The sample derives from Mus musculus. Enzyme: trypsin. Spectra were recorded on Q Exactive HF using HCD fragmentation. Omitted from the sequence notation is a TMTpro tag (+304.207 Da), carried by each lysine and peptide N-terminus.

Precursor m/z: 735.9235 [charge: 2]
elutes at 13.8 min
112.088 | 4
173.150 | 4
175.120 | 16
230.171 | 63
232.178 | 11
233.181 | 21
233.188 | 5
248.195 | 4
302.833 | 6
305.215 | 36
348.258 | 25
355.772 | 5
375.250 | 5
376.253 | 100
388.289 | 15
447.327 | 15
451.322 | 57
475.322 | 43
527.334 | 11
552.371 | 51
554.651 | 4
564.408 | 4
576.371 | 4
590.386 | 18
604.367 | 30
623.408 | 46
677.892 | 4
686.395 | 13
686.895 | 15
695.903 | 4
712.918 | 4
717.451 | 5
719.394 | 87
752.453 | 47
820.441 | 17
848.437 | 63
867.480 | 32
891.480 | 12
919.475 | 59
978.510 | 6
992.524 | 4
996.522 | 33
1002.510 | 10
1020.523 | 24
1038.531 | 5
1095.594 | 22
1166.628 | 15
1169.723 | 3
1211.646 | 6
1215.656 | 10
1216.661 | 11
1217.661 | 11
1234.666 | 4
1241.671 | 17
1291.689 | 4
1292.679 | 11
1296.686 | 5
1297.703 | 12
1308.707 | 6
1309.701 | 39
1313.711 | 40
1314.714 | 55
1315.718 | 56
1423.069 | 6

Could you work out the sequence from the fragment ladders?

Precursor m/z 735.9235, charge 2+, neutral mass 1469.832 Da.

Here is the y series, read from the C-terminus and starting from water plus a proton (19.018):
y1 451.322: +432.304 = K(+304.21)
y2 552.371: +101.049 = T
y3 623.408: +71.037 = A
y4 752.453: +129.045 = E
y5 867.480: +115.027 = D
y6 996.522: +129.042 = E
y7 1095.594: +99.072 = V
Gap between the last y ion and the whole peptide (MH+): 375.25 = A with the terminal +304.21

Starting from a proton (1.007), the b series reads from the N-terminus:
b1 376.253: +375.246 = A with the terminal +304.21
b2 475.322: +99.069 = V
b3 604.367: +129.045 = E
b4 719.394: +115.027 = D
b5 848.437: +129.043 = E
b6 919.475: +71.038 = A
b7 1020.523: +101.048 = T
Gap from the last b ion to MH+ - H2O: 432.31 = K(+304.21)

The matched peptide reads AVEDEATK and has a calculated mass of 1469.822 Da.

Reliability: 99%
Ion assignments: 376.253 -> b1, 719.394 -> b4, 848.437 -> b5, 919.475 -> b6, 451.322 -> y1, 552.371 -> y2, 752.453 -> y4, 623.408 -> y3, 475.322 -> b2, 305.215 -> whole tag, 996.522 -> y6, 867.480 -> y5, 604.367 -> b3, 348.258 -> a1, 1020.523 -> b7, 1095.594 -> y7, 820.441 -> a5, 447.327 -> a2, 891.480 -> a6, 1002.510 -> b7-H2O, 978.510 -> y6-H2O, 992.524 -> a7, 576.371 -> a3